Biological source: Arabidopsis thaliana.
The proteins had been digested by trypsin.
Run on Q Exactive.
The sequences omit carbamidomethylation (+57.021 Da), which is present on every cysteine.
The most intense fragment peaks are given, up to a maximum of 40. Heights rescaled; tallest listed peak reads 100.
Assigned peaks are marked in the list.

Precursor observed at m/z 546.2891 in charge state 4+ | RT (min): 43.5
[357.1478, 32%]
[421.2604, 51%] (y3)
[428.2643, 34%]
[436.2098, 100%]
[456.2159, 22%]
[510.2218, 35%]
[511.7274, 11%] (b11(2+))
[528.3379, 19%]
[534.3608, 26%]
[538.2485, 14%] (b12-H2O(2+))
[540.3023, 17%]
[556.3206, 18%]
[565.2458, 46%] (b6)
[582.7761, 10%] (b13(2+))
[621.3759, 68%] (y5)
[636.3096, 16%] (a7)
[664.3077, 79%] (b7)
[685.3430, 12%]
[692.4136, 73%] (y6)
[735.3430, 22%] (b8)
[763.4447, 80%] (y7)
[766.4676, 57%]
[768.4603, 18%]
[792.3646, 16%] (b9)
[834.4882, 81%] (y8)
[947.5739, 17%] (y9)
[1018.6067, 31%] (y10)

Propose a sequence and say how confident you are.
{"AHPGSDVAGETAAALAAASIVFR": "99%"}

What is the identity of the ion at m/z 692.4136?
m/z 692.4136, ion y6, the last 6 residues (ASIVFR), charge 1+.

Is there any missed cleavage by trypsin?
Missed sites: 0.